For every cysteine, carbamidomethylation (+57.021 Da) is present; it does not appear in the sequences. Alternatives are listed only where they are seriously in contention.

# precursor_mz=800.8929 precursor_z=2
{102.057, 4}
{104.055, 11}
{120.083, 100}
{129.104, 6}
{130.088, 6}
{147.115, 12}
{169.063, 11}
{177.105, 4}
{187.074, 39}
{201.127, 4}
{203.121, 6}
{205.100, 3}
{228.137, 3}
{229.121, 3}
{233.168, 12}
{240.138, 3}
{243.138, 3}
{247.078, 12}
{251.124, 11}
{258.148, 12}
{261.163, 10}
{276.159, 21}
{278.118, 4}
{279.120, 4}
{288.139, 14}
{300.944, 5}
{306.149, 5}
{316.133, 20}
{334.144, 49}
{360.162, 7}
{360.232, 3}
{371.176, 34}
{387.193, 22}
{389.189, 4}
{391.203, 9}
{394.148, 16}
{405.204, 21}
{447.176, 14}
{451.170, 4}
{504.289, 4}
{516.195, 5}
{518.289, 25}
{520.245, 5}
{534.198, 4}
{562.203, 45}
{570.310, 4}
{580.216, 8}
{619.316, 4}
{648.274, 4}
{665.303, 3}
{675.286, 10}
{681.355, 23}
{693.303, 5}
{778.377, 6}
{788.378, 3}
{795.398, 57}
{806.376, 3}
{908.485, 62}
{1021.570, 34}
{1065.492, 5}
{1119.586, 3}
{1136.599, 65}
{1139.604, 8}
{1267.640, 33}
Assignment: EGFMDLLNYLEEK [99%]
PTMs: none
Error: +13.9 ppm
Matched intensity: 87%
Protein match: HAD family phosphatase (CKN69_11885, A0A2R8A176)
Organism: Carnobacterium divergens
Order taken from the database: E1-G2
Peak assignments: 102.06 (a1); 104.06 (imm. M); 120.08 (imm. F); 129.10 (y1-H2O); 130.09 (y1-NH3); 147.12 (y1); 169.06 (b2-H2O); 177.11 (internal-GF-CO); 187.07 (b2); 201.13 (internal-DL-CO); 205.10 (internal-GF); 228.14 (internal-LN); 229.12 (internal-DL); 243.14 (internal-LE); 247.08 (internal-MD); 251.12 (internal-FM-CO); 258.15 (y2-H2O); 276.16 (y2); 278.12 (internal-NY); 279.12 (internal-FM); 306.15 (a3); 316.13 (b3-H2O); 334.14 (b3); 360.16 (internal-MDL); 387.19 (y3-H2O); 391.20 (internal-LNY); 394.15 (internal-FMD); 405.20 (y3); 447.18 (b4-H2O); 451.17 (internal-GFMD); 504.29 (internal-LLNY); 518.29 (y4); 520.25 (internal-NYLE); 562.20 (b5-H2O); 580.22 (b5); 665.30 (a6); 675.29 (b6-H2O); 681.36 (y5); 693.30 (b6); 778.38 (y6-NH3); 788.38 (b7-H2O); 795.40 (y6); 908.49 (y7); 1021.57 (y8); 1065.49 (b9-H2O); 1136.60 (y9); 1267.64 (y10)

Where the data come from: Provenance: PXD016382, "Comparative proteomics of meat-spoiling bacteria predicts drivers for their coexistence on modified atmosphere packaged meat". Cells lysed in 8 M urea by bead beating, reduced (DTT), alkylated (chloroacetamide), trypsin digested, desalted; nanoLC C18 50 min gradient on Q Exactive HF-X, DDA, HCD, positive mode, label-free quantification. Sample conditions: material: bacterial cells; medium: meat simulation medium; time: exponential growth phase. Proteins were digested with trypsin. The measurements used Q Exactive HF-X as the mass spectrometer and HCD for fragmentation.